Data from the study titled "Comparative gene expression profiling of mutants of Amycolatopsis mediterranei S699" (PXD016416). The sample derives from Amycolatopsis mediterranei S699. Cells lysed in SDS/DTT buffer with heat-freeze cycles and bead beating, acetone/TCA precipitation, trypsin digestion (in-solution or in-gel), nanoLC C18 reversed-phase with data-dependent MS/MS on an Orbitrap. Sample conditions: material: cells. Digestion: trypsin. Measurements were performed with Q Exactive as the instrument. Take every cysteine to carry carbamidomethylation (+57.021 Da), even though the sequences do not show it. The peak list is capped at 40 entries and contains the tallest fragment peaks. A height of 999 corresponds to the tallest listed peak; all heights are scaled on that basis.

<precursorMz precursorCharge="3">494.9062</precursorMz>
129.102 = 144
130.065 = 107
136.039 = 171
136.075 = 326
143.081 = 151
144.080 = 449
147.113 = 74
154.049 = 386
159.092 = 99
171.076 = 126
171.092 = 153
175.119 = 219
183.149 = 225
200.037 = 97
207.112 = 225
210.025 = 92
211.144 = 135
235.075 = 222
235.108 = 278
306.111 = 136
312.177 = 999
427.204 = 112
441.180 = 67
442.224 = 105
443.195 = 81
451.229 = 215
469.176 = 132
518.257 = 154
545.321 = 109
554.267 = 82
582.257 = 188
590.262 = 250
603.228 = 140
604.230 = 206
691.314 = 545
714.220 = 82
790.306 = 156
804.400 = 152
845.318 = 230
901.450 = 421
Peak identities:
ion	m/z
y1	175.12
y2	312.18
y3	427.20
y4	590.26
y5	691.31
y6	804.40
y7	901.45
y7++	451.23
b2	235.08
b3	306.11
b4	469.18
b5	582.26
y7-H2O++	442.22
b2-CH4SO	171.08
b5-CH4SO	518.26
a4	441.18
a5	554.27
internal LP-CO	183.15
internal AY-CO	207.11
internal LP	211.14
internal AY	235.11
imm(Y)	136.08
Peptide call: SM[Oxidation]AYLPLTYDHR [99%]
Mods: oxidation on M2 | Elemental formula: C66H99N17O20S | Precursor error: -0.4 ppm | Bond coverage: 10 of 11 | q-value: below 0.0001 | Source protein: Dihydrolipoamide acetyltransferase component of pyruvate dehydrogenase complex (RAM_11045, A0A9R0NU52) | Residues: 557-568 | Observed mass: 1481.697 Da